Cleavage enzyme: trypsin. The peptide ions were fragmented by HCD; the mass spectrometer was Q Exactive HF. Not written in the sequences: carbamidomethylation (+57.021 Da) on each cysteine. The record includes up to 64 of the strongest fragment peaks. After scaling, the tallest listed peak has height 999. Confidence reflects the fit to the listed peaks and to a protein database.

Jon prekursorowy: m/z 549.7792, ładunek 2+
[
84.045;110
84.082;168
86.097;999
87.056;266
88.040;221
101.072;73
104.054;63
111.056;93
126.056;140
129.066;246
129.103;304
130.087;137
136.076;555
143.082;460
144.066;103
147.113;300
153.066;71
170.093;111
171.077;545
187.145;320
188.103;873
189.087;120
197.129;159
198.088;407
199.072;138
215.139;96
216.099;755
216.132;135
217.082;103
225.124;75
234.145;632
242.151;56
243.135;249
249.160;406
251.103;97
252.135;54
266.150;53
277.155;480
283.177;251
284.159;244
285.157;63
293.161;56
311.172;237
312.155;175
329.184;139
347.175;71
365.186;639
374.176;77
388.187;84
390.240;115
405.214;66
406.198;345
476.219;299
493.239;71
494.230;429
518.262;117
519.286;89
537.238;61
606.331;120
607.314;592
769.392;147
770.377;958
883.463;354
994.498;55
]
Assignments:
mz,ion
147.113,y1
234.145,y2
365.186,y3
494.230,y4
607.314,y5
770.377,y6
883.463,y7
216.099,b2
329.184,b3
129.103,y1-H2O
130.087,y1-NH3
216.132,y2-H2O
347.175,y3-H2O
476.219,y4-H2O
198.088,b2-H2O
199.072,b2-NH3
311.172,b3-H2O
312.155,b3-NH3
87.056,a1
188.103,a2
187.145,internal TL-CO
197.129,internal TL-H2O
215.139,internal TL
243.135,internal LQ[Deamidated]
249.160,internal LY-CO
277.155,internal LY
374.176,internal LQ[Deamidated]M
390.240,internal LYL
406.198,internal YLQ[Deamidated]
519.286,internal LYLQ[Deamidated]
537.238,internal YLQ[Deamidated]M
84.082,K-NH3 immonium
86.097,L/I immonium
104.054,M immonium
136.076,Y immonium
Best hit: NTLYLQ[Deamidated]MSK (confidence 0.99)
Mods: deamidation on Q6 | Chemical formula: C48H79N11O16S | Calculated mass: 1097.5427 Da | Precursor mass error: +1.0 ppm | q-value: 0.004 | Residues whose order the peaks leave open: N1-T2